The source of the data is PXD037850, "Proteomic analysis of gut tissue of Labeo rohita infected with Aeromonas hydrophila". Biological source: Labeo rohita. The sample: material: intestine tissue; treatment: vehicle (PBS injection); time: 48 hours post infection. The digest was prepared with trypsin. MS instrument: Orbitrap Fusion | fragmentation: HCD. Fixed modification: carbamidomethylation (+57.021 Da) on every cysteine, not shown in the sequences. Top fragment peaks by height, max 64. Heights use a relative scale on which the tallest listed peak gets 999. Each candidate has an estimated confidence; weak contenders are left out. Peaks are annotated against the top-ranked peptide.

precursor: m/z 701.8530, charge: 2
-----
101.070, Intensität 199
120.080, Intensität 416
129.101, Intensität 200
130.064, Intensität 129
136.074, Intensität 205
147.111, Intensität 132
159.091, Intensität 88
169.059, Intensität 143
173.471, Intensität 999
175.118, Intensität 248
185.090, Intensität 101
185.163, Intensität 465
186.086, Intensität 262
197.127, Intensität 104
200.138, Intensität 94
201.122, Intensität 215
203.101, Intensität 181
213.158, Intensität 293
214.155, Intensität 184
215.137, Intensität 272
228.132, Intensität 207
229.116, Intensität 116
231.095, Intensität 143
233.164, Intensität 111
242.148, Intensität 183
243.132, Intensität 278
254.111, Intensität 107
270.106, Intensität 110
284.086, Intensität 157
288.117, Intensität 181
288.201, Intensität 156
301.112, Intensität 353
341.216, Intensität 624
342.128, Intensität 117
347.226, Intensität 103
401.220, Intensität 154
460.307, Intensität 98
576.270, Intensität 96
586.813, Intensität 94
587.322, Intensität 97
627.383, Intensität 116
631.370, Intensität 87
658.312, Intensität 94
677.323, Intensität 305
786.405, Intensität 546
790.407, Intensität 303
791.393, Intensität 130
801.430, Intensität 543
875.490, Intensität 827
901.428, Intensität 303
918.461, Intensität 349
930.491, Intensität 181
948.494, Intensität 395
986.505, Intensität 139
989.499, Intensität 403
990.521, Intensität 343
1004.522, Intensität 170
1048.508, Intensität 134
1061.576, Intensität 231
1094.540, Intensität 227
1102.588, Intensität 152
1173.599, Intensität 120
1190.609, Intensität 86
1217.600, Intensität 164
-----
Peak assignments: imm Q 101.070, b2-NH3 169.059, y1 175.118, b2 186.086, b3-NH3 284.086, y2 288.201, b3 301.112, y5 677.323, y6 790.407, y7 918.461, y8 989.499, y9 1102.588, y10 1217.600
Suggested sequence: GQDLAQIMEEIR
Probability correct: 0.99
Mods: none
Formula: C58H99N17O21S
Matched intensity: 22%
Backbone bonds with an ion: 8 of 11
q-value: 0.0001
Precursor neutral mass: 1401.691 Da